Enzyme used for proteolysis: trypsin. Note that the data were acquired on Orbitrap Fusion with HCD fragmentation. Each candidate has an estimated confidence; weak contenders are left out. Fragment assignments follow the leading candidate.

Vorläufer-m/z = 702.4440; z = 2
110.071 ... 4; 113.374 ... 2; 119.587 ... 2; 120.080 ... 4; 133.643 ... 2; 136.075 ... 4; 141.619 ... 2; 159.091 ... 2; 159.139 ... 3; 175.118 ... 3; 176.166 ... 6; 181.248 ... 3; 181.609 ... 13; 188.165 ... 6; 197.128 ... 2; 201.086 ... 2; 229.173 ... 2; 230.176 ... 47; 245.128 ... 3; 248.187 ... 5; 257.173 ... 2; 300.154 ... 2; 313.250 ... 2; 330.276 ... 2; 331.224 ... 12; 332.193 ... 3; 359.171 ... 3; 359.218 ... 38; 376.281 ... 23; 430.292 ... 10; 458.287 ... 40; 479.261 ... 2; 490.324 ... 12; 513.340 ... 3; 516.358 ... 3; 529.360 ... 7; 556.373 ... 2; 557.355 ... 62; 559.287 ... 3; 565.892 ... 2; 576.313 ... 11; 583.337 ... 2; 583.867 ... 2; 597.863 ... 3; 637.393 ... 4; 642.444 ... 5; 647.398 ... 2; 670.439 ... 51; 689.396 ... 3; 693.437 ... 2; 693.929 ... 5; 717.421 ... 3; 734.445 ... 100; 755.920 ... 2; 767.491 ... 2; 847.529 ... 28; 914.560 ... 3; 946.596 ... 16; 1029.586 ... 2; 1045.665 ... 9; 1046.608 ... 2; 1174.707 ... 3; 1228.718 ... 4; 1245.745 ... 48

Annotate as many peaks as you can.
{"Imm-F": 120.080, "PF internal": 245.128, "a1": 331.224, "b1": 359.218, "y1": 376.281, "a2": 430.292, "b2": 458.287, "y2": 490.324, "a3": 529.360, "b3": 557.355, "y3": 637.393, "a4": 642.444, "b4": 670.439, "precursor-H2O++": 693.437, "precursor-NH3++": 693.929, "y4-NH3": 717.421, "y4": 734.445, "b5": 767.491, "y5": 847.529, "b6": 914.560, "y6": 946.596, "y7": 1045.665}

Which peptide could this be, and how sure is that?
[+229.1629]-EVVLPFNK[+229.1629]
P(correct): 99%

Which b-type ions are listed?
b1, b2, b3, b4, b5 and b6.

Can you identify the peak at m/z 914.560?
The peak at m/z 914.560 is the ion b6, which here means the first 6 residues (EVVLPF), charge 1+.

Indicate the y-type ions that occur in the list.
y1, y2, y3, y4, y5, y6 and y7.